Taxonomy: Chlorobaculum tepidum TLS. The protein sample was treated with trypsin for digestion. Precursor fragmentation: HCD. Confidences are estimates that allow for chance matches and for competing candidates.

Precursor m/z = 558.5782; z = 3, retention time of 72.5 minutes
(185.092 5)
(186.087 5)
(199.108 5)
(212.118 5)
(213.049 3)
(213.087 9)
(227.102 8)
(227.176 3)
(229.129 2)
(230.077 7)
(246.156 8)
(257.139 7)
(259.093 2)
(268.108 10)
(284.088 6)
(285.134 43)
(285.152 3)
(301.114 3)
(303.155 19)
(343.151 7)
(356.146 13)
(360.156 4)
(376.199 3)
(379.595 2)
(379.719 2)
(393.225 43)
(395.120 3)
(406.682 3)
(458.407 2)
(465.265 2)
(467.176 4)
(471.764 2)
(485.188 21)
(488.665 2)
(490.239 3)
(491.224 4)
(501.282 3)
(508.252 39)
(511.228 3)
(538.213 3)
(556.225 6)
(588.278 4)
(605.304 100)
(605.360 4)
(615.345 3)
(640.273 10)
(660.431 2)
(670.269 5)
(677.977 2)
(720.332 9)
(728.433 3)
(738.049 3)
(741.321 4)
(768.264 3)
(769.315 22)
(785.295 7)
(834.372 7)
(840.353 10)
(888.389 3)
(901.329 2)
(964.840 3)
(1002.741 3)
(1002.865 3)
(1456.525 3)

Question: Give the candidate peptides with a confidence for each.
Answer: {"FHPEEEANDPDFAR": 0.99}

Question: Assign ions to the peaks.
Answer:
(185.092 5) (internal DP-CO)
(186.087 5) (internal AN)
(199.108 5) (internal PE-CO)
(212.118 5) (?)
(213.049 3) (?)
(213.087 9) (internal DP)
(227.102 8) (internal PE)
(227.176 3) (?)
(229.129 2) (y2-NH3+)
(230.077 7) (internal ND)
(246.156 8) (y2+)
(257.139 7) (a2+)
(259.093 2) (internal EE)
(268.108 10) (?)
(284.088 6) (?)
(285.134 43) (b2+)
(285.152 3) (?)
(301.114 3) (internal AND)
(303.155 19) (y5++)
(343.151 7) (?)
(356.146 13) (internal PEE)
(360.156 4) (internal PDF)
(376.199 3) (y3-NH3+)
(379.595 2) (?)
(379.719 2) (?)
(393.225 43) (y3+)
(395.120 3) (?)
(406.682 3) (?)
(458.407 2) (?)
(465.265 2) (?)
(467.176 4) (?)
(471.764 2) (?)
(485.188 21) (internal PEEE)
(488.665 2) (?)
(490.239 3) (y4-H2O+)
(491.224 4) (y4-NH3+)
(501.282 3) (?)
(508.252 39) (y4+)
(511.228 3) (b4+)
(538.213 3) (?)
(556.225 6) (internal PEEEA)
(588.278 4) (y5-NH3+)
(605.304 100) (y5+)
(605.360 4) (?)
(615.345 3) (?)
(640.273 10) (b5+)
(660.431 2) (?)
(670.269 5) (internal PEEEAN)
(677.977 2) (?)
(720.332 9) (y6+)
(728.433 3) (?)
(738.049 3) (?)
(741.321 4) (a6+)
(768.264 3) (?)
(769.315 22) (b6+)
(785.295 7) (?)
(834.372 7) (y7+)
(840.353 10) (b7+)
(888.389 3) (y8-NH3+)
(901.329 2) (?)
(964.840 3) (?)
(1002.741 3) (?)
(1002.865 3) (?)
(1456.525 3) (?)

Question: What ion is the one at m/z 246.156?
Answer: Ion y2+ is the peak at m/z 246.156: the last 2 residues (AR), charge 1+.

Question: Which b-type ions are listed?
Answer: b2, b4, b5, b6 and b7.

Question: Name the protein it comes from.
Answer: Phosphoglycerate kinase (pgk, Q8KAE1), residues 120 to 133.

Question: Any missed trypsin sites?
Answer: There are none.